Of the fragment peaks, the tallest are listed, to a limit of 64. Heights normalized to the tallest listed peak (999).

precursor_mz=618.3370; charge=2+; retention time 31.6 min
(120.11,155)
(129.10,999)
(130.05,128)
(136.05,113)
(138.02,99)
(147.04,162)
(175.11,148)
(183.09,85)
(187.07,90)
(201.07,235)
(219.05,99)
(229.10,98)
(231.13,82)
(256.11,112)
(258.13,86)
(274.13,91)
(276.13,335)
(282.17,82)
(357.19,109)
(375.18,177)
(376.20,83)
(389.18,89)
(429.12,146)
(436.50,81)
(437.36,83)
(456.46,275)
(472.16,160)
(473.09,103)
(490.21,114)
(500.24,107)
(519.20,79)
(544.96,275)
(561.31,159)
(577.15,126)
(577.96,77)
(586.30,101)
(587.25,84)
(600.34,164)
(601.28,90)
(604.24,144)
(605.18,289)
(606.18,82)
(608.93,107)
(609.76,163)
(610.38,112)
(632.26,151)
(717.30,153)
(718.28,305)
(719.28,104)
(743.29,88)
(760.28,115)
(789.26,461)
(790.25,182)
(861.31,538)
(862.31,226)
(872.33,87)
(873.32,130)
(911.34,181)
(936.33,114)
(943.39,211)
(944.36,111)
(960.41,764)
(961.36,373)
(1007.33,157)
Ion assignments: {"y1 +K": 147.04, "y3 +LE": 389.18, "y5 +NE": 632.26, "y6 +Q": 760.28, "y7 +T": 861.31, "y8 +V": 960.41, "y9++ +K": 544.96, "b3 +FKV": 375.18, "b5 +TQ": 604.24, "b6 +N": 718.28, "y1-H2O": 129.10, "y4-H2O": 500.24, "y6-NH3": 743.29, "b3-H2O": 357.19, "b5-H2O": 586.30, "b2-H2O or y2-H2O": 258.13, "y2 or b2": 276.13, "b8-NH3 or y8-NH3": 943.39, "b6 M+1": 719.28, "y7 M+1": 862.31, "y8 M+1": 961.36}
Candidate peptides:
1. FKVTQNELEK, probability 99%
Chemical formula: C55H90N14O18
Intensity explained: 49%
Backbone bonds with an ion: 8 of 9
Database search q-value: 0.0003
Source protein: Tropomyosin (A0A913X8Z2)
Species: Exaiptasia diaphana
Measured neutral mass: 1234.659 Da
Order not fixed by the main ion series: L8-E9

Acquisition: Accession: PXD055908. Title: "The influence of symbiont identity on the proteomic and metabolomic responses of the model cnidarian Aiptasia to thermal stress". The material is from Exaiptasia diaphana. Conditions of this sample: material: host tissue fraction (symbionts removed). The sample was digested using trypsin. These are HCD spectra acquired on Orbitrap Fusion Lumos. Expect fragment mass errors of up to 0.5 m/z.